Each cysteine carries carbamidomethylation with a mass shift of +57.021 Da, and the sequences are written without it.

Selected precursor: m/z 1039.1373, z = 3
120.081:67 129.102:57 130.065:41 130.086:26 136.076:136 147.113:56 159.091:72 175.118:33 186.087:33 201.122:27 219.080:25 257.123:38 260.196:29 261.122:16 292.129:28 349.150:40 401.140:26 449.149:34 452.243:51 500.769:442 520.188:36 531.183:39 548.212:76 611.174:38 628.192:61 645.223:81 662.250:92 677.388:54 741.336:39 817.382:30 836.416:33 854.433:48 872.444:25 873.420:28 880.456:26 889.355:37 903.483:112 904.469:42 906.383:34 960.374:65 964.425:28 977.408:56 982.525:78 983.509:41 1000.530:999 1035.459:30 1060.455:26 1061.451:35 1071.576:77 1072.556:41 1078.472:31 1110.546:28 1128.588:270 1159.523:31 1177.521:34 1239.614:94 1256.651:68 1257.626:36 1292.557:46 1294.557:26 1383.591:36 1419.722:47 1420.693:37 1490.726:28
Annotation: 120.08: immonium F, 129.10: y1-H2O, 130.09: y1-NH3, 136.08: immonium Y, 147.11: y1, 159.09: immonium W, 186.09: internal QG, 201.12: y4-NH3²⁺, 219.08: internal M(+15.99)A, 257.12: internal QGA, 260.20: y2, 292.13: internal YQ, 349.15: internal YQG, 401.14: b4, 449.15: internal DWM(+15.99), 452.24: y9²⁺, 500.77: y10²⁺, 520.19: internal DWM(+15.99)A, 531.18: b5-NH3, 548.21: b5, 645.22: b6-NH3, 662.25: b6, 677.39: y7, 889.36: b8-NH3, 903.48: y9, 906.38: b8, 960.37: b9-NH3, 977.41: b9, 982.53: y10-H2O, 983.51: y10-NH3, 1000.53: y10, 1060.46: b10-H2O, 1061.45: b10-NH3, 1071.58: y11, 1078.47: b10, 1128.59: y12, 1159.52: b11-H2O, 1177.52: b11, 1239.61: y13-NH3, 1256.65: y13, 1292.56: b12, 1419.72: y14, 1490.73: y15
Proposed peptides:
- NGDNFNPFATVDWM(+15.99)AYQGAPPEGTTGTIK, probability 0.99
Monoisotopic mass: 3114.4029 Da
Matched intensity: 84%
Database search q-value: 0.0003

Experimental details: Cleaved with trypsin. Fragmented using HCD.